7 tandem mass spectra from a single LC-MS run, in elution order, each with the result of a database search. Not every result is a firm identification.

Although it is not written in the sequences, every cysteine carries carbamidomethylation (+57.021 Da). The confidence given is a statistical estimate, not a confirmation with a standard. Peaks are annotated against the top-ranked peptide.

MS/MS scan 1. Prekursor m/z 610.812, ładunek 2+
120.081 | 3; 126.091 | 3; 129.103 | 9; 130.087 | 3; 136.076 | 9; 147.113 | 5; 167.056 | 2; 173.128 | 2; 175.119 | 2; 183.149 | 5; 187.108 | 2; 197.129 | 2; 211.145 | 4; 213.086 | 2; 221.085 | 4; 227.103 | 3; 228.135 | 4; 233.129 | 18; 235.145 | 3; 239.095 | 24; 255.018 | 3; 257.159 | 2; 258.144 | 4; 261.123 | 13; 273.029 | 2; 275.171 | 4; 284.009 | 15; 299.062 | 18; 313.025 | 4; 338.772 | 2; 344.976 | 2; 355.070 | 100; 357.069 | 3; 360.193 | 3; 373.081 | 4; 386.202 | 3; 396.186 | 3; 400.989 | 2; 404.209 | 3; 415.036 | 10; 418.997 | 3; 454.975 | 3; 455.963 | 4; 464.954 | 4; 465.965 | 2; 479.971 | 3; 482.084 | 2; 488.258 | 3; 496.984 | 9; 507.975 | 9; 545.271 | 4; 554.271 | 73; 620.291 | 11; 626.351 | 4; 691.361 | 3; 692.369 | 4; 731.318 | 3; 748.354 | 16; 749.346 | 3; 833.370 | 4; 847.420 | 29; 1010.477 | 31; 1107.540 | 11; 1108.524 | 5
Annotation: y1-H2O 129.103, y1-NH3 130.087, immonium Y 136.076, y1 147.113, a2 183.149, b2 211.145, y2-H2O 257.159, y2-NH3 258.144, y2 275.171, int. PYV 360.193, y3-H2O 386.202, y3 404.209, y9-H2O++ 545.271, y9++ 554.271, y5 620.291, y6-NH3 731.318, y6 748.354, y7 847.420, y8 1010.477, y9 1107.540
Sequence: IPYVQSEEQK
Confidence in the match: 99%
Runners-up: none

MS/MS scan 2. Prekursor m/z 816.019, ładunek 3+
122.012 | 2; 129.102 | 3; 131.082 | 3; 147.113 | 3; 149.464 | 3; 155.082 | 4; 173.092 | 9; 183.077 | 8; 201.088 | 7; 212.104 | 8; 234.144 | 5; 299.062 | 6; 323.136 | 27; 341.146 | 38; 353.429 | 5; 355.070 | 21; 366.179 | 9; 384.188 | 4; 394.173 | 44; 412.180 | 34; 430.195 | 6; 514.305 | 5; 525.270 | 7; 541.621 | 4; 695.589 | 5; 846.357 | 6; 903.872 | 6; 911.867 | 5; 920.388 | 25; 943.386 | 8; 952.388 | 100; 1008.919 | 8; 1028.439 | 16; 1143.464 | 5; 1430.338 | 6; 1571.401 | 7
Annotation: y1-H2O 129.102, y1 147.113, a2 173.092, b2-H2O 183.077, b2 201.088, y2 234.144, b4-H2O 341.146, b5-H2O 412.180, b5 430.195, b6-H2O 525.270, y14++ 846.357, y15++ 903.872, y16-CH4SO++ 920.388, y16-H2O++ 943.386, y16++ 952.388, y17++ 1008.919, y9 1028.439, y10 1143.464
Sequence: EAGTALPDQYQEDASDM(ox)KDMSK
Confidence in the match: 55%
Runners-up: EAGTALPDQYQEDASDMKDM(ox)SK (confidence 30%)
Positional isomers that this scan does not fully resolve.

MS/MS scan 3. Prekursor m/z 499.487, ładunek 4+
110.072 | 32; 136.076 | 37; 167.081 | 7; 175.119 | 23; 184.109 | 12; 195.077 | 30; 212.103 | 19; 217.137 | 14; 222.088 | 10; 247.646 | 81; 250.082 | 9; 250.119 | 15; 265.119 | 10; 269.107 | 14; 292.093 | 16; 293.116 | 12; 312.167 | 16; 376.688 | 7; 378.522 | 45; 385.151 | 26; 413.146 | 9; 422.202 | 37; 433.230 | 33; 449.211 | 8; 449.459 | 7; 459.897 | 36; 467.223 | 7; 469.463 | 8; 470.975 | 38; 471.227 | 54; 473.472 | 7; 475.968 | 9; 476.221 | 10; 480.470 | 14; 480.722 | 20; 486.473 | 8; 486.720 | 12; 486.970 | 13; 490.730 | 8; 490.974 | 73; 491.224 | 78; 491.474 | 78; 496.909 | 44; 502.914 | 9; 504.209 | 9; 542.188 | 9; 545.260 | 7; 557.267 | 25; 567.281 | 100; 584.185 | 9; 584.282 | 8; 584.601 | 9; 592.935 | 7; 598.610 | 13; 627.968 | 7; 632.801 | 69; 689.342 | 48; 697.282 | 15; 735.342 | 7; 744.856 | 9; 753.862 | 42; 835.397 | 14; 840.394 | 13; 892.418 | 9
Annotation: immonium H 110.072, immonium Y 136.076, y1 175.119, a2 184.109, b2-NH3 195.077, b2 212.103, y3++ 247.646, int. YE-CO 265.119, int. MH 269.107, int. YE 293.116, y4++ 312.167, y5++ 376.688, y8+++ 378.522, y9+++ 422.202, y6++ 433.230, y10+++ 459.897, y14++++ 470.975, y14++++ M+1 471.227, y11+++ 502.914, int. PNYE 504.209, y12+++ 557.267, y8++ 567.281, y9++ 632.801, y10++ 689.342, y5-NH3 735.342, y11-H2O++ 744.856, y11++ 753.862, y12++ 835.397, y13++ 892.418
Sequence: NPNYEIMHMIEEYRR
Confidence in the match: 99%
Runners-up: none

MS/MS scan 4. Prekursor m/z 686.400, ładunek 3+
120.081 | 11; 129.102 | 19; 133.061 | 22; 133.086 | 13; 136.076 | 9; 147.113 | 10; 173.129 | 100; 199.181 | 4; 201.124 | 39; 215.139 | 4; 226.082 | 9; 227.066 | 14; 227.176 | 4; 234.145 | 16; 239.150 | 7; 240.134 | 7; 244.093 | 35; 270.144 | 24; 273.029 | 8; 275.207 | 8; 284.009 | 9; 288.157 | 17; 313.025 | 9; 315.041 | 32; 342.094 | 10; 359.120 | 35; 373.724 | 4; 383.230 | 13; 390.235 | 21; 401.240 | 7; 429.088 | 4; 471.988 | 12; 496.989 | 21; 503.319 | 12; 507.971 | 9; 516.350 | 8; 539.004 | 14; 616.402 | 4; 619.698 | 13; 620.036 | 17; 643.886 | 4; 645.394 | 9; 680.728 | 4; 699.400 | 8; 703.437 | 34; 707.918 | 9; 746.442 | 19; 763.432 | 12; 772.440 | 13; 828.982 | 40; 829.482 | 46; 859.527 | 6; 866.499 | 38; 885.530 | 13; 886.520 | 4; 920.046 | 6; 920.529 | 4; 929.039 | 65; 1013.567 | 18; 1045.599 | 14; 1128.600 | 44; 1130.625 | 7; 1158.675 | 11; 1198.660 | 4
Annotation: y1-H2O 129.102, y1 147.113, a2 173.129, int. IL-CO 199.181, b2 201.124, int. LT 215.139, int. IL 227.176, b3-H2O 270.144, y2 275.207, b3 288.157, y6++ 373.724, b4-H2O 383.230, b4 401.240, y4 516.350, y16+++ 619.698, y16+++ M+1 620.036, y11++ 643.886, y5 645.394, p-NH3+++ 680.728, y12-NH3++ 699.400, y12++ 707.918, y6 746.442, y13-H2O++ 763.432, y13++ 772.440, y14++ 828.982, y14++ M+1 829.482, y7 859.527, y15++ 885.530, y16-NH3++ 920.529, y16++ 929.039, y9 1045.599, y10 1158.675, b11 1198.660
Sequence: SLSILEQKIDALTEIQKK
Confidence in the match: 99%
Runners-up: none

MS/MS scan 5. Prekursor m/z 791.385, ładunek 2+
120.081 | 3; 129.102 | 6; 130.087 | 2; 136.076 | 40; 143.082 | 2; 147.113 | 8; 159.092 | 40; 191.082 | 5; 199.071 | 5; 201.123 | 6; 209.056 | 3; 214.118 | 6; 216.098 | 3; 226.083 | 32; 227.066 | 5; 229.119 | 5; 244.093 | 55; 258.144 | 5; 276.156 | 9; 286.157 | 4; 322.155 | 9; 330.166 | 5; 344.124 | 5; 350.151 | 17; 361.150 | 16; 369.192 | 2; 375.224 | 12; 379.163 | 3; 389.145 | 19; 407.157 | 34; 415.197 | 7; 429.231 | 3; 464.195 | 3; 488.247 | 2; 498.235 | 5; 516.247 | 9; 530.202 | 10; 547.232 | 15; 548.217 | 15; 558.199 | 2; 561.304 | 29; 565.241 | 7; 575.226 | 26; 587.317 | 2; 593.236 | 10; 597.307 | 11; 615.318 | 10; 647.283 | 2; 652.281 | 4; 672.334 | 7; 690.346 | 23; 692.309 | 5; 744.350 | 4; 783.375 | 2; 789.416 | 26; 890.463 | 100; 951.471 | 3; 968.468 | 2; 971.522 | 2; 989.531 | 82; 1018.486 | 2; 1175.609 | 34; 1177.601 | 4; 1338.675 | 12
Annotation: y1-H2O 129.102, y1-NH3 130.087, immonium Y 136.076, y1 147.113, immonium W 159.092, int. VT 201.123, a2 216.098, b2-H2O 226.083, b2-NH3 227.066, int. VE 229.119, b2 244.093, y2-H2O 258.144, y2 276.156, int. WV 286.157, int. YW-CO 322.155, int. TVE 330.166, int. YW 350.151, y3 375.224, a3 379.163, b3-H2O 389.145, b3 407.157, int. VEW 415.197, int. VTVE 429.231, int. NYW 464.195, int. TVEW 516.247, y4 561.304, a4 565.241, b4-H2O 575.226, b4 593.236, y5-H2O 672.334, y5 690.346, b5 692.309, y6 789.416, y7 890.463, y8-H2O 971.522, y8 989.531, y9 1175.609, y10 1338.675
Sequence: ENYWVTVEWVEK
Confidence in the match: 99%
Runners-up: none

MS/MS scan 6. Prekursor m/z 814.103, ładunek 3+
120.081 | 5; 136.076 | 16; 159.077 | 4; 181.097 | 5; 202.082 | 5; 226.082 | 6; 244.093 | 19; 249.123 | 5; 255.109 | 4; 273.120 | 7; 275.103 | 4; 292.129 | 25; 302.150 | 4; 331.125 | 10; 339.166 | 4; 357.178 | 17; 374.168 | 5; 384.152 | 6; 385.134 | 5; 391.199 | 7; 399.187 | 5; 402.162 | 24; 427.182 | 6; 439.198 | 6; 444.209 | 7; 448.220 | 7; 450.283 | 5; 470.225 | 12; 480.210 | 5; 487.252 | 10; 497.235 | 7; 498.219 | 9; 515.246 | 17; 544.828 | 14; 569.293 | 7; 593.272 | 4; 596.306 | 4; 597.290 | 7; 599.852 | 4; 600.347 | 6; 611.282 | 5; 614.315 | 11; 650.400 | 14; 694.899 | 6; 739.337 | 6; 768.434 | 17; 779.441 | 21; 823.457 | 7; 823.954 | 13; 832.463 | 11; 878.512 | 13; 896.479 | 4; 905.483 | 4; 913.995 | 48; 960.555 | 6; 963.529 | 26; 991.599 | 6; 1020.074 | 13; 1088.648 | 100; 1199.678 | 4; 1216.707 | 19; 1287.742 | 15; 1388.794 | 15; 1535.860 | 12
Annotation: immonium F 120.081, immonium Y 136.076, b2 159.077, int. SN 202.082, int. NE-H2O 226.082, int. NE 244.093, int. FT 249.123, b3-H2O 255.109, b3 273.120, int. YQ 292.129, int. SNE 331.125, int. NEL-H2O 339.166, int. NEL 357.178, a4 374.168, b4-H2O 384.152, b4-NH3 385.134, int. VYQ 391.199, b4 402.162, int. YQF 439.198, int. SNEL 444.209, int. QFTA 448.220, y3 450.283, a5 487.252, b5-H2O 497.235, b5-NH3 498.219, b5 515.246, y9++ 544.828, b6-H2O 596.306, b6-NH3 597.290, y10-H2O++ 599.852, y10-NH3++ 600.347, b6 614.315, y5 650.400, y12++ 694.899, y13++ 768.434, y6 779.441, y14-H2O++ 823.457, y14-NH3++ 823.954, y14++ 832.463, y7 878.512, y15-NH3++ 905.483, y15++ 913.995, y16++ 963.529, y8 991.599, y17++ 1020.074, y9 1088.648, y10-NH3 1199.678, y10 1216.707, y11 1287.742, y12 1388.794, y13 1535.860
Sequence: ASNELVYQFTAQPLVESIFRK
Confidence in the match: 99%
Runners-up: none

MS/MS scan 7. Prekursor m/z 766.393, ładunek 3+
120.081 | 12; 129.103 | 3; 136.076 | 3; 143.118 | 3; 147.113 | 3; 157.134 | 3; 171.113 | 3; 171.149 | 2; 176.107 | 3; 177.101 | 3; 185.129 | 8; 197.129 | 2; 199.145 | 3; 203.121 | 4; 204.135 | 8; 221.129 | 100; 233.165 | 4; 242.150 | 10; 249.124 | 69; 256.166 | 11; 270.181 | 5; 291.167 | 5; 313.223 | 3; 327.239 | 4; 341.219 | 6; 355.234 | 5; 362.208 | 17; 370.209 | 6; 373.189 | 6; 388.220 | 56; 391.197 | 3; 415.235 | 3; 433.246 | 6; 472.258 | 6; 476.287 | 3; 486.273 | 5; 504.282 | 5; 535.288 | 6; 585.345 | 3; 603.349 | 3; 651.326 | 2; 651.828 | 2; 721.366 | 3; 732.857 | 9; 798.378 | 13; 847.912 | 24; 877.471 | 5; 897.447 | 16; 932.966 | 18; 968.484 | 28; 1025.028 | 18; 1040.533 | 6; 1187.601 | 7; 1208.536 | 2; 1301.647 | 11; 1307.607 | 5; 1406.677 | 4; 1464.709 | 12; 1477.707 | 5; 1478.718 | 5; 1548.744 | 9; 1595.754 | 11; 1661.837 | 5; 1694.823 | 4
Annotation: immonium F 120.081, y1-H2O 129.103, immonium Y 136.076, int. AV-CO 143.118, y1 147.113, int. IA-CO 157.134, int. AV 171.113, int. VV-CO 171.149, int. IA 185.129, int. VV 199.145, y2 204.135, a2 221.129, int. AAV 242.150, b2 249.124, int. IAA 256.166, int. AVV 270.181, y3 291.167, int. AAVV 341.219, int. IAAV 355.234, b3 362.208, y4-H2O 370.209, y4 388.220, b4-H2O 415.235, b4 433.246, a5 476.287, b5-H2O 486.273, b5 504.282, y5 535.288, b6-H2O 585.345, b6 603.349, y10++ 651.326, y10++ M+1 651.828, y6 721.366, y11++ 732.857, y12++ 798.378, y13++ 847.912, y7 877.471, y14++ 897.447, y15++ 932.966, y16++ 968.484, y17++ 1025.028, y8 1040.533, y9 1187.601, y10 1301.647, y11 1464.709, y12 1595.754, y13 1694.823
Sequence: TFIAAVVMYNFYRWFPSGK
Confidence in the match: 99%
Runners-up: none

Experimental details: Source organism: Homo sapiens. The protein sample was treated with trypsin for digestion. Fragmentation = HCD.